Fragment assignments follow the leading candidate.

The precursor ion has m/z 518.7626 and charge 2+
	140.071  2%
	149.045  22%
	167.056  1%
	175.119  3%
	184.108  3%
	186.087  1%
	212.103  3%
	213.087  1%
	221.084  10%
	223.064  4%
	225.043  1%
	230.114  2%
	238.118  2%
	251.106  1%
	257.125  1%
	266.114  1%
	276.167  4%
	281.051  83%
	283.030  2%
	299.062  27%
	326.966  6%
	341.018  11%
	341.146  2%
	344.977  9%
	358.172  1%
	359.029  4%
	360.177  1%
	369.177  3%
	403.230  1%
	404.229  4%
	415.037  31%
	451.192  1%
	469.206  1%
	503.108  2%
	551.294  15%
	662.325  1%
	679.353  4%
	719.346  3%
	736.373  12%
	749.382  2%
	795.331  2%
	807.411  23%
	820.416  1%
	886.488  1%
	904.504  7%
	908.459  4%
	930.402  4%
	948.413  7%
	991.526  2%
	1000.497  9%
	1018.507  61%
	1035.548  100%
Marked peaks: y1 (175.119), b2-H2O (212.103), b2-NH3 (213.087), b2 (230.114), y2 (276.167), b4-NH3 (341.146), b4 (358.172), y6-NH3²⁺ (360.177), y3 (404.229), b5-NH3 (469.206), y4 (551.294), y5-NH3 (662.325), y5 (679.353), y6-NH3 (719.346), y6 (736.373), y7 (807.411), y8 (908.459)
Putative peptide: QTAGQFQTR, 99%
Modified residues: none | Elemental formula: C43H69N15O15 | Bonds covered: 8 of 8 | Protein's organism: Homo sapiens | Neutral mass: 1035.511 Da

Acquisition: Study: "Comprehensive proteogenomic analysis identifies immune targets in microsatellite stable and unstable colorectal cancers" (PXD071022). Source organism: Homo sapiens. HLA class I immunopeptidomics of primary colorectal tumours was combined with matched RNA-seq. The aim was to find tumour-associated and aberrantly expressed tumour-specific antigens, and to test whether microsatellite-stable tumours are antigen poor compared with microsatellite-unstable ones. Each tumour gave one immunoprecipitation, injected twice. Experimental condition: material: primary tumor tissue (colon); clinical group: colorectal adenocarcinoma; extract: HLA class I peptides (W6/32 immunoprecipitation). Digestion: none; peptides measured without protease treatment. These spectra were measured on Orbitrap Ascend.